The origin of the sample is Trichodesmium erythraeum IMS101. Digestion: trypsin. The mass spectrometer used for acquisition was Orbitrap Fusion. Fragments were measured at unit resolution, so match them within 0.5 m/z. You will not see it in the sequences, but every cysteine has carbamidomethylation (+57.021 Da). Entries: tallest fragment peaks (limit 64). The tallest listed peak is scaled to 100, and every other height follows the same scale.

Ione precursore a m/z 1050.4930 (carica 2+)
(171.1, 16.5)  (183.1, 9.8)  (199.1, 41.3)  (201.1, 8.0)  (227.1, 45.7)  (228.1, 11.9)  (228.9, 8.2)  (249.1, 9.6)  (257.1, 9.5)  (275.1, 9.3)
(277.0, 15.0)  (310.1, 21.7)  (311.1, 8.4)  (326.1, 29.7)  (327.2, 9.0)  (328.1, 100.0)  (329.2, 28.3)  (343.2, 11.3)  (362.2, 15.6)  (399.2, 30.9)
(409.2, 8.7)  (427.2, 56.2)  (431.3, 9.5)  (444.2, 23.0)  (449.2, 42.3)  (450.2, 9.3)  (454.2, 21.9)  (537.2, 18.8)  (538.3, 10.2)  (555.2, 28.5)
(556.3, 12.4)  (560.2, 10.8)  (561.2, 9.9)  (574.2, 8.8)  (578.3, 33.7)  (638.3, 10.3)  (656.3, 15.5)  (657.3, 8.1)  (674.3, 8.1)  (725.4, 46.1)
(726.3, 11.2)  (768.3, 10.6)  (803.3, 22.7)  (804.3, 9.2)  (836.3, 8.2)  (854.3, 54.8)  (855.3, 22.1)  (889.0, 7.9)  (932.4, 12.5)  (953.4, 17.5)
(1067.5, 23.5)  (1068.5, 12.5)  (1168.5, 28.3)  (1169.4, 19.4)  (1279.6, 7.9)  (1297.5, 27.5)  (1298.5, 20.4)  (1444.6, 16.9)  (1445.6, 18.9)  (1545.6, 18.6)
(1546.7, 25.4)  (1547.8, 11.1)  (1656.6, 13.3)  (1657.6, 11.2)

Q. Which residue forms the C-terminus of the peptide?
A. K (lysine).

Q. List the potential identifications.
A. TPEVQTFETNVEFESSQK, confident, 99%

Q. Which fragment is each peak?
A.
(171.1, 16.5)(a2)  (183.1, 9.8)(n/a)  (199.1, 41.3)(b2)  (201.1, 8.0)(n/a)  (227.1, 45.7)(n/a)  (228.1, 11.9)(n/a)  (228.9, 8.2)(n/a)  (249.1, 9.6)(n/a)  (257.1, 9.5)(y2-18)  (275.1, 9.3)(y2)
(277.0, 15.0)(n/a)  (310.1, 21.7)(b3-18)  (311.1, 8.4)(n/a)  (326.1, 29.7)(n/a)  (327.2, 9.0)(n/a)  (328.1, 100.0)(b3)  (329.2, 28.3)(n/a)  (343.2, 11.3)(n/a)  (362.2, 15.6)(y3)  (399.2, 30.9)(a4)
(409.2, 8.7)(b4-18)  (427.2, 56.2)(b4)  (431.3, 9.5)(n/a)  (444.2, 23.0)(n/a)  (449.2, 42.3)(y4)  (450.2, 9.3)(y4 13C)  (454.2, 21.9)(n/a)  (537.2, 18.8)(b5-18)  (538.3, 10.2)(n/a)  (555.2, 28.5)(b5)
(556.3, 12.4)(b5 13C)  (560.2, 10.8)(y5-18)  (561.2, 9.9)(n/a)  (574.2, 8.8)(n/a)  (578.3, 33.7)(y5)  (638.3, 10.3)(b6-18)  (656.3, 15.5)(b6)  (657.3, 8.1)(b6 13C)  (674.3, 8.1)(n/a)  (725.4, 46.1)(y6)
(726.3, 11.2)(y6 13C)  (768.3, 10.6)(n/a)  (803.3, 22.7)(b7)  (804.3, 9.2)(b7 13C)  (836.3, 8.2)(y7-18)  (854.3, 54.8)(y7)  (855.3, 22.1)(y7 13C)  (889.0, 7.9)(n/a)  (932.4, 12.5)(b8)  (953.4, 17.5)(y8)
(1067.5, 23.5)(y9)  (1068.5, 12.5)(y9 13C)  (1168.5, 28.3)(y10)  (1169.4, 19.4)(y10 13C)  (1279.6, 7.9)(y11-18)  (1297.5, 27.5)(y11)  (1298.5, 20.4)(y11 13C)  (1444.6, 16.9)(y12)  (1445.6, 18.9)(y12 13C)  (1545.6, 18.6)(y13)
(1546.7, 25.4)(n/a)  (1547.8, 11.1)(n/a)  (1656.6, 13.3)(n/a)  (1657.6, 11.2)(n/a)